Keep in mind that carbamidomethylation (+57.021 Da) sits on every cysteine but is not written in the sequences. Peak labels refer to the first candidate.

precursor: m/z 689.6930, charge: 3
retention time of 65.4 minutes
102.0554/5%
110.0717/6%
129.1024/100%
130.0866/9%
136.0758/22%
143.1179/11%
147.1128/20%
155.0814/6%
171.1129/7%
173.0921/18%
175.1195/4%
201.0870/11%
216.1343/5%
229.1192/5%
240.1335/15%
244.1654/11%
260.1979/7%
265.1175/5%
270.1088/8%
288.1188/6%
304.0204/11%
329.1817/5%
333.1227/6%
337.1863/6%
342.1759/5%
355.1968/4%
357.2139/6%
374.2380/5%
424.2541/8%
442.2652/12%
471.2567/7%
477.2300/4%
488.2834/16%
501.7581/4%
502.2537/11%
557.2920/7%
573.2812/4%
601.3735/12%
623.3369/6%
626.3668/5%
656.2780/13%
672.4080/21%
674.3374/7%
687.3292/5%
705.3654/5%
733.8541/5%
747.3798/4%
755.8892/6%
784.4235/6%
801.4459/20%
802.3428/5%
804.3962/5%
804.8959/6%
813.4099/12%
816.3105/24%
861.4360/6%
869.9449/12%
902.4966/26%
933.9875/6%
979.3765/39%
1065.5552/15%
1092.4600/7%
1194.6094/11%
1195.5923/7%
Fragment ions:
129.1024 y1-H2O
902.4966 y8
136.0758 Y immonium
672.4080 y6
801.4459 y7
147.1128 y1
173.0921 a2
488.2834 y4
1065.5552 y9
813.4099 y14(2+)
442.2652 b4
869.9449 y15(2+)
601.3735 y5
201.0870 b2
1194.6094 y10
130.0866 y1-NH3
424.2541 b4-H2O
557.2920 b5
260.1979 y2
471.2567 y4-NH3
755.8892 y13(2+)
933.9875 y16(2+)
861.4360 y15-NH3(2+)
784.4235 y7-NH3
357.2139 y3-NH3
804.8959 y14-NH3(2+)
733.8541 b13(2+)
229.1192 LD internal
102.0554 E immonium
265.1175 YT internal
804.3962 y14-H2O(2+)
216.1343 SK internal
329.1817 b3
374.2380 y3
342.1759 INN internal
705.3654 y12(2+)
501.7581 b9(2+)
747.3798 y13-NH3(2+)
Peptide: AEKLDTSKEYTEAINNIK
Reliability: very strong, 99%
Modified residues: none
Calculated mass: 2066.0532 Da
Mass error: +1.9 ppm
Matched intensity: 66%
Precursor neutral mass: 2066.057 Da
Further peaks fit a co-eluting peptide: EGTIYCSFCSR [z=2] - y1 175.1195, b3 288.1188, y5 656.2780, y6 816.3105, y7 979.3765, y8 1092.4600

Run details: The biological material was derived from Helicobacter cinaedi CCUG 18818 = ATCC BAA-847. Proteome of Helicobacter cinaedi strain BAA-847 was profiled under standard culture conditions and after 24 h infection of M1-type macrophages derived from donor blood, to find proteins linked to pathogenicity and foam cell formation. Experimental condition: strain: ATCC BAA-847. enzyme=trypsin. Spectra were acquired on Q Exactive HF.